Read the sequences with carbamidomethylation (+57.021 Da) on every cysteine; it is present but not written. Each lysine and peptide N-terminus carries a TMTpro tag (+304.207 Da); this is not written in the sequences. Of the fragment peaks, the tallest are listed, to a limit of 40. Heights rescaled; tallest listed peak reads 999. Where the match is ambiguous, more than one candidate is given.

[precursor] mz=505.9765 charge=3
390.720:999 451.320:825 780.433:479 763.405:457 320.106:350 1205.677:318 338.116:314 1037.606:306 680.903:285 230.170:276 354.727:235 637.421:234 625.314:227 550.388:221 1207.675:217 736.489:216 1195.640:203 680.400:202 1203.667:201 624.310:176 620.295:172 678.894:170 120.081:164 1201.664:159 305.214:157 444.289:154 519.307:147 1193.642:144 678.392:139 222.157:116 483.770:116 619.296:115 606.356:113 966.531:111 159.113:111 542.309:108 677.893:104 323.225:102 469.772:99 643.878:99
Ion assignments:
* 451.320 = y1
* 550.388 = y2
* 637.421 = y3
* 736.489 = y4
* 780.433 = b4
* 390.720 = b4++
* 966.531 = b6
* 483.770 = b6++
* 763.405 = b4-NH3
* 120.081 = imm(F)
* 305.214 = intact tag
Proposed peptides:
  RFGDVSVK | confident, 99%
Elemental formula: C56[13C]14H116N14[15N]4O18
Explained intensity: 43%
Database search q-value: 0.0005
From protein: RNA-binding protein 15 (Rbm15, Q0VBL3)
Residues: 195-202
Protein's organism: Mus musculus

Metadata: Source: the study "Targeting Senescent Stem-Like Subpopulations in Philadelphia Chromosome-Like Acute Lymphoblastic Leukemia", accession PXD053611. Taxonomy: Mus musculus. The study looks for mechanisms of therapeutic escape in CRLF2-rearranged Ph-like acute lymphoblastic leukemia patient-derived xenografts treated in vivo with the JAK inhibitor ruxolitinib. Leukemia cells harvested at five treatment timepoints from two xenograft models were combined in one TMT16 phosphoproteomics pool. The pool was fractionated, and each run is one fraction. Experimental condition: run type: fraction series; material: leukemia cells from xenograft; health: CRLF2-rearranged Ph-like B-cell acute lymphoblastic leukemia; treatment: ruxolitinib in vivo; extract: TiO2 phosphopeptide enrichment; mixed channels: ruxolitinib 0, 3, 7, 28, 56 days in two xenograft models; fraction: 2. The enzyme used for digestion was trypsin. The mass spectrometer used was Q Exactive HF, with HCD as the fragmentation method.